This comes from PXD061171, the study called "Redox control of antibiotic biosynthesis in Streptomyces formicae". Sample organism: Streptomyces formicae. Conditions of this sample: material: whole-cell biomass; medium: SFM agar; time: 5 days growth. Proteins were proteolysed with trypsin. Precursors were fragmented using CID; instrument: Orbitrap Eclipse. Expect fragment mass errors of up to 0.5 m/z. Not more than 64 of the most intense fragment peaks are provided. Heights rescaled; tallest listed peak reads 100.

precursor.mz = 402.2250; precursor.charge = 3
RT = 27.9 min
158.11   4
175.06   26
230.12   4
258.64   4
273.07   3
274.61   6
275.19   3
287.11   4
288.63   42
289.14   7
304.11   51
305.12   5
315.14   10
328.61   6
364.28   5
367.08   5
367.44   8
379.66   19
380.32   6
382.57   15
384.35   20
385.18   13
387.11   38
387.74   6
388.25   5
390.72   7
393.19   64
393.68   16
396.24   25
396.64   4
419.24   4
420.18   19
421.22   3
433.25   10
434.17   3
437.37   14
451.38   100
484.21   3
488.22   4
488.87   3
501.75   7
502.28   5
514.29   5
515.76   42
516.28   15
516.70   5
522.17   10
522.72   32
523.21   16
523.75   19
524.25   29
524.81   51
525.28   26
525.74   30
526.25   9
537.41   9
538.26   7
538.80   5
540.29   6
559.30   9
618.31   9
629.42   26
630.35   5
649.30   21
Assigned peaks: 175.06 is y1+; 304.11 is y2+; 433.25 is y3+; 629.42 is y5+; 315.14 is y5++; 393.19 is y6++; 420.18 is b1+; 288.63 is b2++; 387.11 is b4++; 451.38 is b5++; 515.76 is b6++; 559.30 is b2-NH3+; 396.24 is parent-H2O+++; 421.22 is b1+ iso1; 434.17 is y3+ iso1; 630.35 is y5+ iso1
First choice: (+304.21)-DRPVEER
Certainty: near certain
Modifications: a TMTpro tag on the N-terminus
Formula: C44[13C]7H86N14[15N]2O17
Calculated monoisotopic mass: 1203.6532 Da
Source protein: Molecular chaperone Hsp90 (KY5_3622c, A0A291QA26)
Order taken from the database: P3-V4